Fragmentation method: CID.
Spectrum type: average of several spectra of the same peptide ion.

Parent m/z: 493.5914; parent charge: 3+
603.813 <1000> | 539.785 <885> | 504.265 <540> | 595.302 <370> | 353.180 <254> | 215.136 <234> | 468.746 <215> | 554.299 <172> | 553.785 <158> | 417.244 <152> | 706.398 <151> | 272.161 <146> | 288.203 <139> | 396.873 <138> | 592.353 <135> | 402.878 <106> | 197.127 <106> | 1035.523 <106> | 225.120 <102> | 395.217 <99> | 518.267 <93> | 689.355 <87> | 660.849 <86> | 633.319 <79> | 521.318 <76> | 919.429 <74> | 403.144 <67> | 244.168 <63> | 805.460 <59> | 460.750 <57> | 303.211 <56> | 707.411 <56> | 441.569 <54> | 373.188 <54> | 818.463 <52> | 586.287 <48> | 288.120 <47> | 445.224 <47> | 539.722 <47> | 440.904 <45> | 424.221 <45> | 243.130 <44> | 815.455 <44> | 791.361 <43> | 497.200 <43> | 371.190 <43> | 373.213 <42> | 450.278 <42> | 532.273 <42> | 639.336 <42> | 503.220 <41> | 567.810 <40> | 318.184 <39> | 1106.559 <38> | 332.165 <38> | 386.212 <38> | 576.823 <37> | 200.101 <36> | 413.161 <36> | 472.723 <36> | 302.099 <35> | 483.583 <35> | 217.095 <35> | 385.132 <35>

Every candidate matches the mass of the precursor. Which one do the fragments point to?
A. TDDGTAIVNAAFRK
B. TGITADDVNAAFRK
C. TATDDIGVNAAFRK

Answer: B

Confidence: very strong
Fragment matches:
mz,ion
303.21,y2
450.28,y3
521.32,y4
592.35,y5
706.40,y6
805.46,y7
460.75,y8²⁺
1035.52,y9
518.27,y9²⁺
1106.56,y10
553.79,y10²⁺
660.85,y12²⁺
440.90,y12³⁺
689.36,y13²⁺
272.16,b3
373.21,b4
595.30,y11-H2O²⁺
244.17,a3
288.12,internal-TAD
302.10,internal-ADD
403.14,internal-TADD
707.41,y6 13C